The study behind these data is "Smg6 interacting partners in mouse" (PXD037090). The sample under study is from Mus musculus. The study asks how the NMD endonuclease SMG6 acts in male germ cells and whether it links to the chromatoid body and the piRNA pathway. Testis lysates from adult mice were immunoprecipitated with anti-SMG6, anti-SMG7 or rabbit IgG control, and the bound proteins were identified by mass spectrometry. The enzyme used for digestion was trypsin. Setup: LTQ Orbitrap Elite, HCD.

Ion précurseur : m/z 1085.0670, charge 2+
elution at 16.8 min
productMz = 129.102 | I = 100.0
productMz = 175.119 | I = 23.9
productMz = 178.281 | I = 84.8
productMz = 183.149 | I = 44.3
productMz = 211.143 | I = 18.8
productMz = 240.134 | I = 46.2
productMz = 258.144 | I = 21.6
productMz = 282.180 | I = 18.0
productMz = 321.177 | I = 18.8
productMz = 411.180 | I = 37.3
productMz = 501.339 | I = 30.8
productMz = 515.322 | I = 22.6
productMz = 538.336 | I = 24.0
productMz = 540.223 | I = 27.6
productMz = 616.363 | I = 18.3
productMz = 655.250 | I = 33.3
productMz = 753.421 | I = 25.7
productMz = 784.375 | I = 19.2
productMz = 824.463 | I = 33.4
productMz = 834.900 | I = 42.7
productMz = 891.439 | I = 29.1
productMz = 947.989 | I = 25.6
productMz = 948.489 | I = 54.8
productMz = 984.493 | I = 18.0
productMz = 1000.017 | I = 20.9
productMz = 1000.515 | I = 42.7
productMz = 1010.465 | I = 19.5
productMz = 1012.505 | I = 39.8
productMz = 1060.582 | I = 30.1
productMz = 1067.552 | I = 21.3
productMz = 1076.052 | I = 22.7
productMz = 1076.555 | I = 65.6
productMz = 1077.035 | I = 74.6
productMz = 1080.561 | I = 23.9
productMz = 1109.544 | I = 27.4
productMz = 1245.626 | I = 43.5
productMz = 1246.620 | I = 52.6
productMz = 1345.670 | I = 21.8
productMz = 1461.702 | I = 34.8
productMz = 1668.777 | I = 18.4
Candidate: C(+57.02)LHEDKNLVHVAHDLIQK
Probability: 99%
Formula: C94H153N29O28S | Monoisotopic mass: 2168.1161 Da | Bond coverage: 13 of 17 | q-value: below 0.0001 | From protein: Protein FAM118B (Fam118b, Q8C569) | Residues: 93-110
Ions assigned:
mz,ion
129.102,y(1)-H2O
258.144,y(2)-NH3
411.180,b(3)
501.339,y(4)
540.223,b(4)
616.363,y(5)
655.250,b(5)
753.421,y(6)
824.463,y(7)
834.900,b(14) 2+
891.439,b(15) 2+
947.989,b(16) 2+
948.489,y(16) 2+
1010.465,b(8)
1060.582,y(9)
1076.052,p-H2O 2+
1076.555,p-NH3 2+
1109.544,b(9)
1246.620,b(10)
1345.670,b(11)
1668.777,b(14)